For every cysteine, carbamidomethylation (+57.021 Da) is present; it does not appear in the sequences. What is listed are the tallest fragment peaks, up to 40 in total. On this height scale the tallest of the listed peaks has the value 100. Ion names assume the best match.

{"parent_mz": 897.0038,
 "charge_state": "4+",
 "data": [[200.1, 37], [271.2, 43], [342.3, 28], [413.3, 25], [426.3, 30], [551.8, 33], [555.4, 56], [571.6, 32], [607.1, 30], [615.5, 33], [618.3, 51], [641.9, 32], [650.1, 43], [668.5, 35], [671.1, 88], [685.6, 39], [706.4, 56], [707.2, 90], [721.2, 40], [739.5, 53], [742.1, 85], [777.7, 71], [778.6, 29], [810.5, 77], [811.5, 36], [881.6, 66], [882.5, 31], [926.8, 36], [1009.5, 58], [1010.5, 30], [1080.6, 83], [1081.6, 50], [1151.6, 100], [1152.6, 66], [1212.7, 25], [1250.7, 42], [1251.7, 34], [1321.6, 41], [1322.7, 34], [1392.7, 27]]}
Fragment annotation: y3+ 426.3, y4+ 555.4, y5+ 668.5, y6+ 739.5, y7+ 810.5, y8+ 881.6, y9+ 1009.5, y10+ 1080.6, y11+ 1151.6, y12+ 1250.7, y13+ 1321.6, y14+ 1392.7, b12++ 571.6, b13+ 1212.7, b13++ 607.1, b14++ 671.1, b15++ 706.4, b16++ 742.1, b17++ 777.7, b20++ 926.8, y7+ isotope 811.5, y8+ isotope 882.5, y9+ isotope 1010.5, y10+ isotope 1081.6, y11+ isotope 1152.6, y12+ isotope 1251.7, y13+ isotope 1322.7
Top candidate: LPVSLAGHPVVAAQAAAVQAAAAQAAVAAQAAALEQLR(+10)
P(correct): 99%
Mods: a heavy SILAC label on R38; Elemental formula: C151[13C]6H264N44[15N]4O47; Monoisotopic mass: 3583.9826 Da; Error: +1.0 ppm; Intensity explained: 72%; Bonds covered: 19 of 37; From protein: AT-rich interactive domain-containing protein 3A (ARID3A, Q99856); Organism: Homo sapiens; Measured neutral mass: 3583.986 Da

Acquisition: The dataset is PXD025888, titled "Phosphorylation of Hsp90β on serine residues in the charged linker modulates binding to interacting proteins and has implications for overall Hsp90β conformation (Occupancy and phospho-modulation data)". Taxonomy: Homo sapiens. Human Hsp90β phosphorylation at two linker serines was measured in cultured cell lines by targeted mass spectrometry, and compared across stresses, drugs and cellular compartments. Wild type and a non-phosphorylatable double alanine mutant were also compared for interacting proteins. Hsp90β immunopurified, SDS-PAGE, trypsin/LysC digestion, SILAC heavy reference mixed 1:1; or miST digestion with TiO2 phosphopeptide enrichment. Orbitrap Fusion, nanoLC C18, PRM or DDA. The experiment used Orbitrap Fusion as its mass spectrometer. Fragments were measured at unit resolution, so match them within 0.5 m/z.